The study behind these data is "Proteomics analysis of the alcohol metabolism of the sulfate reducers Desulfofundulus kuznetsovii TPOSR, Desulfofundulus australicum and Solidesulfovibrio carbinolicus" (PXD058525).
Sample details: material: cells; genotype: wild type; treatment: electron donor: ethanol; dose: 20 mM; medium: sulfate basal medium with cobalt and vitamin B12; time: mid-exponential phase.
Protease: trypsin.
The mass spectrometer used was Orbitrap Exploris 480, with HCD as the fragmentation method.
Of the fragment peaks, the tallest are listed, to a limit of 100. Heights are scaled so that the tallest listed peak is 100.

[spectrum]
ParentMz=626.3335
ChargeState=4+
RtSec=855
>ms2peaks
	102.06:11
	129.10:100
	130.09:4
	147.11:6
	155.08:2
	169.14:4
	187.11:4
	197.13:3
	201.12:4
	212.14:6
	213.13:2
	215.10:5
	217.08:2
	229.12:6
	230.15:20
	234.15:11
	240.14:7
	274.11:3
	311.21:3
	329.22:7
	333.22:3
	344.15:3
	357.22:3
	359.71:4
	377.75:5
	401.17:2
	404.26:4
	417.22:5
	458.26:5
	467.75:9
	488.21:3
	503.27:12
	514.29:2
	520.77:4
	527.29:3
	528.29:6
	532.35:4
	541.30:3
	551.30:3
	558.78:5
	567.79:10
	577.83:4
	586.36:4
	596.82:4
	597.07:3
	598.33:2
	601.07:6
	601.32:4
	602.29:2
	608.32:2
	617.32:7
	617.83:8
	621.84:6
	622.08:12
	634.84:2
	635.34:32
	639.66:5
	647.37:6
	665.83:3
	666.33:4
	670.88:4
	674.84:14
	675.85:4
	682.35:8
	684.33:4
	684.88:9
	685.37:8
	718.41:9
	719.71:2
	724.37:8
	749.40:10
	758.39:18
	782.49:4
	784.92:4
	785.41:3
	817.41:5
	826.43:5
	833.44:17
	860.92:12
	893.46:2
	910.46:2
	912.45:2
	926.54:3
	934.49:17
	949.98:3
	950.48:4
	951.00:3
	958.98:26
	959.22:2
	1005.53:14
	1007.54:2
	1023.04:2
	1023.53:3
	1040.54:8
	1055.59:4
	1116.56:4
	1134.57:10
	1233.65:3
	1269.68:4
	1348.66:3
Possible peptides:
1. TKVEKPVSGEVDVEATDADKAVSK (almost certain)
Modified residues: none
Share of listed intensity explained: 87%
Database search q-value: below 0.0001
Protein match: Uncharacterized protein (C3Y92_09730, A0A4P6HK34)
Location: 70-93
Observed mass: 2501.305 Da
Order taken from the database: none
Fragment ions: 147.11 y1 | 234.15 y2 | 333.22 y3 | 404.26 y4 | 532.35 y5 | 647.37 y6 | 718.41 y7 | 359.71 y7^2+ | 833.44 y8 | 417.22 y8^2+ | 934.49 y9 | 467.75 y9^2+ | 1005.53 y10 | 503.27 y10^2+ | 1134.57 y11 | 567.79 y11^2+ | 1233.65 y12 | 617.32 y12^2+ | 1348.66 y13 | 674.84 y13^2+ | 724.37 y14^2+ | 817.41 y16^2+ | 860.92 y17^2+ | 910.46 y18^2+ | 958.98 y19^2+ | 639.66 y19^3+ | 1023.04 y20^2+ | 682.35 y20^3+ | 758.39 y22^3+ | 601.07 y23^4+ | 230.15 b2 | 329.22 b3 | 458.26 b4 | 586.36 b5 | 782.49 b7 | 926.54 b9 | 1055.59 b10 | 528.29 b10^2+ | 577.83 b11^2+ | 1269.68 b12 | 635.34 b12^2+ | 684.88 b13^2+ | 749.40 b14^2+ | 784.92 b15^2+ | 129.10 y1-H2O | 130.09 y1-NH3 | 1116.56 y11-H2O | 558.78 y11-H2O^2+ | 608.32 y12-H2O^2+ | 665.83 y13-H2O^2+ | 666.33 y13-NH3^2+ | 949.98 y19-H2O^2+ | 212.14 b2-H2O | 213.13 b2-NH3 | 311.21 b3-H2O | 826.43 b16-H2O^2+ | 621.84 parent-H2O^4+ | 622.08 parent-NH3^4+ | 169.14 int PV-CO | 187.11 int VS | 197.13 int PV | 201.12 int VE-CO | 215.10 int VD | 217.08 int TD | 229.12 int VE | 274.11 int SGE | 344.15 int EVD | 357.22 int KVE | 401.17 int GEVD | 102.06 Imm-E | 601.32 y23^4+ iso1 | 617.83 y12^2+ iso1 | 950.48 y19-H2O^2+ iso1 | 1023.53 y20^2+ iso1